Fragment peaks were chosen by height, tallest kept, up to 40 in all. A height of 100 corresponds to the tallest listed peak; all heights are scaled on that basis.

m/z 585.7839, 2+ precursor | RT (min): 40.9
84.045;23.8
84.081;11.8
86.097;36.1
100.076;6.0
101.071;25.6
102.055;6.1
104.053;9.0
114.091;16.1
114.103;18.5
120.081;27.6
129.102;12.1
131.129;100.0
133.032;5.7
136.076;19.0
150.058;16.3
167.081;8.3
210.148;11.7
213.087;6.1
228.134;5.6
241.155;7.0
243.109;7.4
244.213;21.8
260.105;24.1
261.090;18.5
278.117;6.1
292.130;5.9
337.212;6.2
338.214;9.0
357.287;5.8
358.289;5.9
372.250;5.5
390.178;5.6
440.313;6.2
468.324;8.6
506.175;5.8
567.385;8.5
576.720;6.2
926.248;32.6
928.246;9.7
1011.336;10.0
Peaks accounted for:
mz,ion
84.05,Imm-Q-NH3
86.10,Imm-L/I
101.07,Imm-Q
104.05,Imm-M
120.08,Imm-F
136.08,Imm-Y
150.06,y1
260.11,y2-H2O
261.09,y2-NH3
278.12,y2
390.18,int NQF
Possible identities:
- IYQNQFVQM (highly likely)
Modified residues: none
Chemical formula: C53H79N13O15S
Calculated monoisotopic mass: 1169.5539 Da
Share of listed intensity explained: 36%
Bonds covered: 2 of 8
From protein: Platelet glycoprotein 4 (CD36, P16671)
Position in protein: 148-156
Protein's organism: Homo sapiens
Order not shown by the fragments: I1-V7

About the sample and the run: The specimen is from Homo sapiens. Sample conditions: material: kidney tumour tissue; clinical group: renal cell carcinoma; extract: HLA class I immunopeptides (W6/32 immunoprecipitation); fraction: 3. Digestion enzyme: none used. Acquisition instrument: Q Exactive HF.